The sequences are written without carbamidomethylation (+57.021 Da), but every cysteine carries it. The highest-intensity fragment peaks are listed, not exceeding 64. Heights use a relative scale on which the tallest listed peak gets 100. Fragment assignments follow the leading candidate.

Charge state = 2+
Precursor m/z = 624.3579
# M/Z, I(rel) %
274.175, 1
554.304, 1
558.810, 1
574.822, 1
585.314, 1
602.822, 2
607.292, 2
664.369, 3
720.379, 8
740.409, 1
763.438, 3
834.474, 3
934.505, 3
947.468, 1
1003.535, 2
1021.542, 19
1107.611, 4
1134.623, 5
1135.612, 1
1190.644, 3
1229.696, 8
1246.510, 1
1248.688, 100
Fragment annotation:
ion	m/z
y8	1021.542
y6	720.379
y9	1134.623
y7	934.505
y5	607.292
y8-H2O	1003.535
y9-H2O 2+	558.810
Likeliest peptide: ILSK(hib)LTEETK
Conf.: 90%
Also possible: -
PTMs: hydroxyisobutyrylation on K4; Elemental formula: C55H98N12O20; Theoretical neutral mass: 1246.7020 Da; Backbone bonds with an ion: 5 of 9; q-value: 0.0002; Protein match: E3 UFM1-protein ligase 1 (Ufl1, Q8CCJ3)

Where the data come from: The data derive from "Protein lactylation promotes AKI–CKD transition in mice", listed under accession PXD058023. Species sampled: Mus musculus. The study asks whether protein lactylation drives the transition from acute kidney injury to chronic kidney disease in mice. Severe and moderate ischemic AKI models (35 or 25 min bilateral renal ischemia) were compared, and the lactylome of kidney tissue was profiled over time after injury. Sample conditions: material: kidney. Digestion of the proteins employed trypsin. Which instrument? timsTOF Pro. Fragments with a clear isotope pattern were recalculated as singly charged ions.